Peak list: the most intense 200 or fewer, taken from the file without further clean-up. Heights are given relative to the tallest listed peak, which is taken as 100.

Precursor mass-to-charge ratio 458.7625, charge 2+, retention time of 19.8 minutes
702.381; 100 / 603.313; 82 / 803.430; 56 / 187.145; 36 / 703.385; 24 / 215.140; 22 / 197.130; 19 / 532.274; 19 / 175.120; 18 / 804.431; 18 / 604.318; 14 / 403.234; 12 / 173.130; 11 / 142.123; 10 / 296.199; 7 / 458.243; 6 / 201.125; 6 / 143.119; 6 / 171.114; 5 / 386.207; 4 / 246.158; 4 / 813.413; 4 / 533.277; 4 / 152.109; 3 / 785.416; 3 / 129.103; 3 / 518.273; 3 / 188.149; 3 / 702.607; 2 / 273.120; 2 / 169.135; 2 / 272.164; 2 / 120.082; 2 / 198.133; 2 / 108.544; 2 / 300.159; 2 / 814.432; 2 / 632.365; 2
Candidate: ITVAELDR
Estimated probability: 0.99
Modifications: none
Chemical formula: C39H69N11O14
Monoisotopic mass: 915.5025 Da
Explained intensity: 91%
Protein match: Peptide ABC transporter permease (C3Y92_01705, A0A4P6HG46)
Position in protein: 9-16
Peak assignments: 143.12 is int(VA-CO), 171.11 is int(VA), 173.13 is int(TV-CO), 175.12 is y1, 187.15 is a2, 188.15 is a2 iso1, 197.13 is b2-H2O, 198.13 is b2-H2O iso1, 201.13 is int(TV), 215.14 is b2, 272.16 is int(TVA), 273.12 is y2-NH3, 296.20 is b3-H2O, 300.16 is int(VAE), 386.21 is y3-NH3, 403.23 is y3, 532.27 is y4, 533.28 is y4 iso1, 603.31 is y5, 604.32 is y5 iso1, 702.38 is y6, 703.39 is y6 iso1, 785.42 is y7-H2O, 803.43 is y7, 804.43 is y7 iso1

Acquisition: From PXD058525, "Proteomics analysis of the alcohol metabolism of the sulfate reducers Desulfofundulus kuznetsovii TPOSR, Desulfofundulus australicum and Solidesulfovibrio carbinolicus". Sample conditions: material: cells; genotype: wild type; treatment: electron donor: ethanol; dose: 20 mM; medium: sulfate basal medium with cobalt and vitamin B12; time: mid-exponential phase. Protein digestion was performed with trypsin. Mass spectrometer Orbitrap Exploris 480, fragmentation HCD.